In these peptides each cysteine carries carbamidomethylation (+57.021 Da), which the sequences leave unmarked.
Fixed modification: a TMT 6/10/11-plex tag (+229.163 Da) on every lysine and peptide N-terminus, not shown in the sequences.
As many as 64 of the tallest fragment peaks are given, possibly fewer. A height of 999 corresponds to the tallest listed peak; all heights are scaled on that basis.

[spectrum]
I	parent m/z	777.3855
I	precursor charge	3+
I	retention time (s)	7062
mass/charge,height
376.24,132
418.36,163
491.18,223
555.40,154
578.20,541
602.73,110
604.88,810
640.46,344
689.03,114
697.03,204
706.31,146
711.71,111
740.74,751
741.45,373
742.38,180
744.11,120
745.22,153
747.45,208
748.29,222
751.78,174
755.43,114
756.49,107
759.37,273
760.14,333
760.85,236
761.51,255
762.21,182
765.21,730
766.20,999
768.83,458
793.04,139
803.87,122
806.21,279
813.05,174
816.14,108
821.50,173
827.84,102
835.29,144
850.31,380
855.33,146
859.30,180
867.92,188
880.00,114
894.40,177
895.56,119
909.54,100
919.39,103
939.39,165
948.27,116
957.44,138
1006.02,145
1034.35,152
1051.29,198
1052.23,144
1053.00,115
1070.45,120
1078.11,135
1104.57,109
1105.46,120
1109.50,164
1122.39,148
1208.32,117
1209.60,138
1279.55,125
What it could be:
#1 LQYLFSQVANSGSQCDQR: high, 99%
Modified residues: only the fixed ones
Molecular formula: C96[13C]4H157N28[15N]O33S
Calculated monoisotopic mass: 2329.1324 Da
Matched intensity: 33%
Backbone bonds with an ion: 9 of 17
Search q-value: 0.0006
Measured neutral mass: 2329.135 Da
Order taken from the database: L1-L4, S6-Q7, N10-S11, G12-S13, D16-R18
Fragment matches: 578.20 (y4); 706.31 (y5); 850.31 (y7); 1122.39 (y10); 747.45 (b4); 894.40 (b5); 1109.50 (b7); 604.88 (b8(2+)); 640.46 (b9(2+)); 740.74 (b11(2+)); 813.05 (b13(2+)); 957.44 (b15(2+)); 1034.35 (y9-17); 803.87 (b13-18(2+)); 867.92 (b14-18(2+)); 895.56 (b5 iso1)

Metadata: Organisms in this study: Homo sapiens and Mus musculus. Experimental condition: material: hippocampus; tmt channels: Ubqln2 knockout and wild type littermates mixed; method: TMT10-plex SPS-MS3, Orbitrap Fusion; fraction: 1. The digest was prepared with trypsin. How were the ions fragmented? By CID. The fragment scans are low resolution (about ±0.5 m/z).